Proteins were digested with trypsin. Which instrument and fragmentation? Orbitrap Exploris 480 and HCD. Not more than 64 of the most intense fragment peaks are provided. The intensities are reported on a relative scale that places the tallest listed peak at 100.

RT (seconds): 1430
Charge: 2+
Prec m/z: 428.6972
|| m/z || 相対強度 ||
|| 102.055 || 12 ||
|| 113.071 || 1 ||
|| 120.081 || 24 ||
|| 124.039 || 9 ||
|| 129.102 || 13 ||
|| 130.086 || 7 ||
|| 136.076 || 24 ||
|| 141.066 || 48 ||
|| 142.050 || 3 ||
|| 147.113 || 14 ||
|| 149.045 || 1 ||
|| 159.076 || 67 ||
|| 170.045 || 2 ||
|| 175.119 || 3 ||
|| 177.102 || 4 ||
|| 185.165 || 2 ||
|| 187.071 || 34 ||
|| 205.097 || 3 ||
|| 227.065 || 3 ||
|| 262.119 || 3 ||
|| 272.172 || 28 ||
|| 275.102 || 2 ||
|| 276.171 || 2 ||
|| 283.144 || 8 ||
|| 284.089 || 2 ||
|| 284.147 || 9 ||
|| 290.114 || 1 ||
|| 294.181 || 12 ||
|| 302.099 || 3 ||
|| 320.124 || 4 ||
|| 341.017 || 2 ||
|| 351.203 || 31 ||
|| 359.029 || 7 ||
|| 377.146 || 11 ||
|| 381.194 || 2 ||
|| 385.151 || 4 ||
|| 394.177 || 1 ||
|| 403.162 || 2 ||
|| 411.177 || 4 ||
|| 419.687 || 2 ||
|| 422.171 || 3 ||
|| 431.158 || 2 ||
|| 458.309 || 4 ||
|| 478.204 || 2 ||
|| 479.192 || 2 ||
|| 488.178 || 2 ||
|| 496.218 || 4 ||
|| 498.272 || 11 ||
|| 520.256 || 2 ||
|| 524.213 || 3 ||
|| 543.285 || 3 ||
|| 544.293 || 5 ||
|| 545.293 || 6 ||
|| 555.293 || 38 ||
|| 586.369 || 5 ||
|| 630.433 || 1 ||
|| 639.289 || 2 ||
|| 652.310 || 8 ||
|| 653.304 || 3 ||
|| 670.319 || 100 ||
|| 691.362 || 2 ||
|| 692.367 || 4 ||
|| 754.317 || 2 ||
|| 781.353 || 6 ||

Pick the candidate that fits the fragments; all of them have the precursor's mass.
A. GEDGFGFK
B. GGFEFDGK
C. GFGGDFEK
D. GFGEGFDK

A, which is GEDGFGFK. Ion matches (b and y): 8 for A, 2 for B, 3 for C and 3 for D.

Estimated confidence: 0.99
Ion assignments: 670.319: y6; 159.076: a2; 555.293: y5; 187.071: b2; 351.203: y3; 120.081: immonium F; 147.113: y1; 129.102: y1-H2O; 294.181: y2; 102.055: immonium E; 498.272: y4; 377.146: internal-DGFG; 652.310: y6-H2O; 130.086: y1-NH3; 781.353: y7-H2O; 177.102: internal-GF-CO; 320.124: internal-DGF; 262.119: internal-GFG; 205.097: internal-GF; 302.099: b3; 284.089: b3-H2O; 276.171: y2-H2O; 488.178: b5-H2O; 419.687: p-H2O++